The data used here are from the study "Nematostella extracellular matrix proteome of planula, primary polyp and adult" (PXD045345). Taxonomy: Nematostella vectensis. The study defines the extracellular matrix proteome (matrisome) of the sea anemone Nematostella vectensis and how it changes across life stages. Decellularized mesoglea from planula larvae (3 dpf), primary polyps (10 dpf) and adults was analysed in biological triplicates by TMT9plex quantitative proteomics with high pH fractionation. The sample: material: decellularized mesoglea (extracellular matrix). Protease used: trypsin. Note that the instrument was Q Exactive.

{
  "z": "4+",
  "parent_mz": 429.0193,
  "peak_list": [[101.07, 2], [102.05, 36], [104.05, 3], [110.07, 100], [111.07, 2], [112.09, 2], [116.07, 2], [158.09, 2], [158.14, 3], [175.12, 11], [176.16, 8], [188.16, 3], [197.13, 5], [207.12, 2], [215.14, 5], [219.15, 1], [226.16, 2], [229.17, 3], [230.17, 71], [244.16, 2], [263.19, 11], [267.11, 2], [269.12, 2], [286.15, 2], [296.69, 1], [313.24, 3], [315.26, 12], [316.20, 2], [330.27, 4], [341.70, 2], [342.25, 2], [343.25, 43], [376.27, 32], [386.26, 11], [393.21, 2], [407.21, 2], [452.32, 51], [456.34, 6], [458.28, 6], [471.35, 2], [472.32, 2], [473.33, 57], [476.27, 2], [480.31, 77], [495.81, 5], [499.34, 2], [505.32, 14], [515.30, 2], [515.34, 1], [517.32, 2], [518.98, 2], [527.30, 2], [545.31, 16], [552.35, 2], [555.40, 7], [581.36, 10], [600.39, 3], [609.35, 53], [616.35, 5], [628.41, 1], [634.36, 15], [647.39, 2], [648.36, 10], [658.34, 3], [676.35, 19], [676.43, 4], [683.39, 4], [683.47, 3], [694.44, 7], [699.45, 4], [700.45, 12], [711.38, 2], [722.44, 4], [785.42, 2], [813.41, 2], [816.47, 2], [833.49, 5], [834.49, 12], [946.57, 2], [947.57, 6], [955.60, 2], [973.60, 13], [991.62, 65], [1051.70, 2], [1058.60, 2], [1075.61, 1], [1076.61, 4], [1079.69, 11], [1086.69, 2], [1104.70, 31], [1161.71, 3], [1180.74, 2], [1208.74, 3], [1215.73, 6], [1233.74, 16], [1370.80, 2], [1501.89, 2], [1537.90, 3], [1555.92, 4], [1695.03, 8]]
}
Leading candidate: (+229.16)-LHEIK(+229.16)EEK(+229.16)
Match probability: 0.99
Competing matches: none close
Mods: a TMT 6/10/11-plex tag on the N-terminus, a TMT 6/10/11-plex tag on K5 and a TMT 6/10/11-plex tag on K8 | Matched intensity: 68% | Backbone bonds with an ion: 7 of 7 | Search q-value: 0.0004 | Source protein: Rab-GAP TBC domain-containing protein (NEMVEDRAFT_v1g191803, A7SNS6) | Protein positions: 423-430 | Protein's organism: Nematostella vectensis | Neutral mass: 1712.048 Da | Stretches of unproven order: none
Peak annotations:
102.05  immonium E
110.07  immonium H
111.07  immonium H isotope
230.17  cleaved tag
244.16  y(2)-H2O^2
267.11  int. HE
315.26  a(1)
343.25  b(1)
376.27  y(1)
452.32  a(2)
471.35  int. IK(+229.16)
480.31  b(2)
505.32  y(2)
581.36  a(3)
600.39  int. EIK(+229.16)
609.35  b(3)
616.35  y(3)-H2O
634.36  y(3)
694.44  a(4)
722.44  b(4)
973.60  y(4)-H2O
991.62  y(4)
1051.70  a(5)
1079.69  b(5)
1086.69  y(5)-H2O
1104.70  y(5)
1180.74  a(6)
1208.74  b(6)
1215.73  y(6)-H2O
1233.74  y(6)
1370.80  y(7)